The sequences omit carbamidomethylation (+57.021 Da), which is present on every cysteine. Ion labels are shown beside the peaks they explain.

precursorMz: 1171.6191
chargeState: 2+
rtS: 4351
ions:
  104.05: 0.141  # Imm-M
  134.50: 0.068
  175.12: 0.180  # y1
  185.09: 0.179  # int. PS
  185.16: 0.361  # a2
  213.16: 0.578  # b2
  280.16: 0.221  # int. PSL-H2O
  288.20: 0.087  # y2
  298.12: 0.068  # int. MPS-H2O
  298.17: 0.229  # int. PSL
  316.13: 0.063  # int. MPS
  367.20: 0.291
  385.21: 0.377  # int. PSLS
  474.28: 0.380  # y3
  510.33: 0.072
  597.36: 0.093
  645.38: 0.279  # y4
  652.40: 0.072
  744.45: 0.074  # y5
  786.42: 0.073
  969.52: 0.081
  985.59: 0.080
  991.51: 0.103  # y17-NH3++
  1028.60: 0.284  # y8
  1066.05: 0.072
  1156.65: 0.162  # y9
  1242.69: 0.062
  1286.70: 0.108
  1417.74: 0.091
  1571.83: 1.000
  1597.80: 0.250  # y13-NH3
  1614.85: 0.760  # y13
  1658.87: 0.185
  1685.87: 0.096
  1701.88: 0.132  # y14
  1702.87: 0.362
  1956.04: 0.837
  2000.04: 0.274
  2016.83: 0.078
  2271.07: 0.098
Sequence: VLMPSLSPTMEQGNIVK(carb)WLR - 90%
Mods: carbamylation on K17 | Monoisotopic mass: 2341.2286 Da | Explained intensity: 55% | Bond coverage: 10 of 19 | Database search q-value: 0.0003 | Species: Mus musculus | Precursor neutral mass: 2341.224 Da

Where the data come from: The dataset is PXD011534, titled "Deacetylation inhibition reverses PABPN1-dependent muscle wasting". Sample from Mus musculus. The peptides come from proteins digested with trypsin. Source instrument: Q Exactive.